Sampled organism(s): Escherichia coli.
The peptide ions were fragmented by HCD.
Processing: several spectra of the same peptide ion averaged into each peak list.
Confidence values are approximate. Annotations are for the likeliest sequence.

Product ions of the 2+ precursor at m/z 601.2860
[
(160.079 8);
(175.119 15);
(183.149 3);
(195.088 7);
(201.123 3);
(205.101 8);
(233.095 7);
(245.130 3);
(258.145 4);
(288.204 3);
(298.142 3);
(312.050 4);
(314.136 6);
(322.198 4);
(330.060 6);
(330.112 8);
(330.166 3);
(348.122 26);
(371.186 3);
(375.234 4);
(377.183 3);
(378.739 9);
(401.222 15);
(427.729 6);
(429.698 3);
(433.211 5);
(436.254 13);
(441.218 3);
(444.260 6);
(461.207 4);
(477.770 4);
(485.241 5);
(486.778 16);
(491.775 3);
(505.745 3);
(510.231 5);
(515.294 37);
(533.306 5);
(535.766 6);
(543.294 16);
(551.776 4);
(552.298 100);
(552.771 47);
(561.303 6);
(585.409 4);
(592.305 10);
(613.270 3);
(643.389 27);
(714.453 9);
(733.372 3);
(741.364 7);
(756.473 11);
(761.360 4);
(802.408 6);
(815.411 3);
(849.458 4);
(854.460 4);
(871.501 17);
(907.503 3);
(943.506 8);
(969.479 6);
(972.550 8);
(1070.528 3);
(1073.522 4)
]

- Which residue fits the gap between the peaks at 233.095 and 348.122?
  Observed 115.027, residue mass 115.027, matched to aspartate (D).

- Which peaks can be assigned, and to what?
  175.119 [y1 +R] | 288.204 [y2 +L] | 375.234 [y3 +S] | 613.270 [y5 +AS(ph)] | 741.364 [y6 +K] | 371.186 [y6²⁺] | 854.460 [y7 +L] | 427.729 [y7²⁺] | 969.479 [y8 +D] | 485.241 [y8²⁺] | 1070.528 [y9 +T] | 535.766 [y9²⁺] | 233.095 [b2 +MT] | 348.122 [b3 +D] | 461.207 [b4 +L] | 444.260 [y4-H3PO4] | 515.294 [y5-H3PO4] | 643.389 [y6-H3PO4] | 322.198 [y6-H3PO4²⁺] | 756.473 [y7-H3PO4] | 378.739 [y7-H3PO4²⁺] | 871.501 [y8-H3PO4] | 436.254 [y8-H3PO4²⁺] | 972.550 [y9-H3PO4] | 486.778 [y9-H3PO4²⁺] | 330.112 [b3-H2O] | 205.101 [a2] | 433.211 [a4] | 552.298 [precursor-H3PO4²⁺] | 201.123 [int SL] | 330.166 [int TDL]

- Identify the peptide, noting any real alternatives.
  MTDLKAS(ph)SLR, high, 90%; else MTDLKASS(ph)LR, very low, 5%
Localization is not certain.